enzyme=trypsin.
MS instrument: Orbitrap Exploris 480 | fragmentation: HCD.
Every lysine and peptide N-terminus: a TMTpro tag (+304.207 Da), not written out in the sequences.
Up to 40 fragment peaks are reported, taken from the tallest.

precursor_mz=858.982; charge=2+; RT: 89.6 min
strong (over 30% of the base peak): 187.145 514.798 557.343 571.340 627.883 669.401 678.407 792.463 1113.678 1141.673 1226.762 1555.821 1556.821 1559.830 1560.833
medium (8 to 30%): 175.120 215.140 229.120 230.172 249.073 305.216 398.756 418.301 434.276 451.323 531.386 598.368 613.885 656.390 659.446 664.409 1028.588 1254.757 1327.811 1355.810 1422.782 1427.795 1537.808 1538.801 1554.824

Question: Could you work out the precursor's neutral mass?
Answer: The value is 1715.949 Da, the product of (m/z − 1.00728) and 2.

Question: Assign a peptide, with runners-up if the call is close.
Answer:
- GPRPQTSLLTLDD [99%]

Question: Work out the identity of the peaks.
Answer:
internal LT-CO	187.145
internal LT	215.140
internal LD	229.120
y2	249.073
intact tag	305.216
b7 2+	514.798
b8 2+	571.340
b3-NH3	598.368
b9 2+	627.883
b10-H2O 2+	669.401
b10 2+	678.407
b12 2+	792.463
b7	1028.588
a8	1113.678
b8	1141.673
a9	1226.762
b9	1254.757
a10	1327.811
b10	1355.810

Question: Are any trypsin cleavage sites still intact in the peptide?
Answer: There are none.

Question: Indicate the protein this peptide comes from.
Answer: Gag-Pol polyprotein (A0A240FAT1), residues 525 to 537; the same sequence is also encoded elsewhere (other genes: 11).